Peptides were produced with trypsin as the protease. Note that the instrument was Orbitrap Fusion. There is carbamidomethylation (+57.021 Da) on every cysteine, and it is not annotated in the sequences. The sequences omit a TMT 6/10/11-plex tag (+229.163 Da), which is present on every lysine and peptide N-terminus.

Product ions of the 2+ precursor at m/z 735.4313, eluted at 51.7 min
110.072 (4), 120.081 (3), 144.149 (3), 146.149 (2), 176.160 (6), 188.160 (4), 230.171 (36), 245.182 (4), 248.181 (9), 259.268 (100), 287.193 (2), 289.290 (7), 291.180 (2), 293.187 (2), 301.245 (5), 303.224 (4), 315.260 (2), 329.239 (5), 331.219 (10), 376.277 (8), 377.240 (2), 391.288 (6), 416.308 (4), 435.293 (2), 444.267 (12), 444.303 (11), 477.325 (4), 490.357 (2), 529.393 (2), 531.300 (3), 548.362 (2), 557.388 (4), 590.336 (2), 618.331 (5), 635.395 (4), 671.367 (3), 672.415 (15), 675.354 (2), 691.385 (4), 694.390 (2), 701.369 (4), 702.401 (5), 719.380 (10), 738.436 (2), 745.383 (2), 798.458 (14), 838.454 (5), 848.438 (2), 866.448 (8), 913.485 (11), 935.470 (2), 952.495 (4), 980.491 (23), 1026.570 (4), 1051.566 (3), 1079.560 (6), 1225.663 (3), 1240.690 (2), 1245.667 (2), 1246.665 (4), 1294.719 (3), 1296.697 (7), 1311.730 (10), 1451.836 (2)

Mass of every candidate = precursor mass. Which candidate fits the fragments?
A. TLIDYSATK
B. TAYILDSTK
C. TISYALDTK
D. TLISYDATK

A = TLIDYSATK. b and y ion matches: 11 for A, 3 for B, 6 for C and 8 for D.

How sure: secure, 99%
Annotation: 376.277 is y1+, 477.325 is y2+, 548.362 is y3+, 635.395 is y4+, 798.458 is y5+, 913.485 is y6+, 1026.570 is y7+, 331.219 is b1+, 444.303 is b2+, 557.388 is b3+, 672.415 is b4+, 303.224 is a1+, 416.308 is a2+, 529.393 is a3+, 230.171 is cleaved tag